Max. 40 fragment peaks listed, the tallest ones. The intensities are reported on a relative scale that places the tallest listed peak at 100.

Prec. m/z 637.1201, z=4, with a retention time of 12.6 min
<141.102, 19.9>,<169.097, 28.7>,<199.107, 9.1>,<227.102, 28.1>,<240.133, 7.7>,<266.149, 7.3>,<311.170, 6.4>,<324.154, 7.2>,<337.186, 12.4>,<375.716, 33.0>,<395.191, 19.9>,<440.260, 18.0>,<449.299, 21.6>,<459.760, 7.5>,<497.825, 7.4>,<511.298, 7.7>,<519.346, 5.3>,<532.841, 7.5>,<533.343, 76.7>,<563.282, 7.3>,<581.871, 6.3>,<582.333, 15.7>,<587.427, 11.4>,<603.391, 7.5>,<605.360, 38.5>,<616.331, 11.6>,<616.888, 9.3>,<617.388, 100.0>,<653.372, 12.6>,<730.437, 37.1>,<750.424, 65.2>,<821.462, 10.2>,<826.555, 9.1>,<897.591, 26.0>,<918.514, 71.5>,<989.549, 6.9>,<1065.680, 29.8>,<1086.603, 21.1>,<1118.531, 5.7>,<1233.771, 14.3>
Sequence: (tmt)-K(tmt)PAAAPAPAPEPAPAPAAAPAPR [high]
Chemical formula: C111[13C]8H191N29[15N]2O30
Bond coverage: 16 of 22
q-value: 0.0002
From protein: TOG domain-containing protein (CTHT_0020330, G0S3A7)
Position in protein: 537-559
Organism: Chaetomium thermophilum
Precursor neutral mass: 2544.451 Da
Peak identities:
m/z 141.10: internal-PA-CO
m/z 169.10: internal-PA
m/z 199.11: internal-PE-CO
m/z 227.10: internal-PE
m/z 240.13: internal-PAA
m/z 266.15: internal-PAP
m/z 311.17: internal-PAAA
m/z 324.15: internal-PEP
m/z 337.19: internal-APAP
m/z 375.72: y(8)++
m/z 395.19: internal-PAPE
m/z 440.26: y(4)
m/z 449.30: b(5)++
m/z 459.76: y(10)++
m/z 497.83: b(6)++
m/z 511.30: y(5)
m/z 533.34: b(7)++
m/z 563.28: internal-PAPAPE
m/z 581.87: b(8)++
m/z 582.33: y(6)
m/z 587.43: b(1)
m/z 617.39: b(9)++
m/z 653.37: y(7)
m/z 730.44: b(11)++
m/z 750.42: y(8)
m/z 821.46: y(9)
m/z 826.56: b(4)
m/z 897.59: b(5)
m/z 918.51: y(10)
m/z 989.55: y(11)
m/z 1065.68: b(7)
m/z 1086.60: y(12)
m/z 1233.77: b(9)

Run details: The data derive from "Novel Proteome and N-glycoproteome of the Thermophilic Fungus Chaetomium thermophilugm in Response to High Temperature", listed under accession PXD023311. Source species: Thermochaetoides thermophila. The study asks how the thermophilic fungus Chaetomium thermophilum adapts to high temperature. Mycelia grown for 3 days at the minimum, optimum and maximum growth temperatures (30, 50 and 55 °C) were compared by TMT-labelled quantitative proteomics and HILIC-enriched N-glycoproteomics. Conditions of this sample: strain: CGMCC 3.17990; material: mycelium; medium: CCM medium; time: 3 days growth; temperature: 30, 50 and 55 °C mixed in one TMT set; fraction: 14. Proteolytic enzyme: trypsin. Setup: Q Exactive Plus, HCD.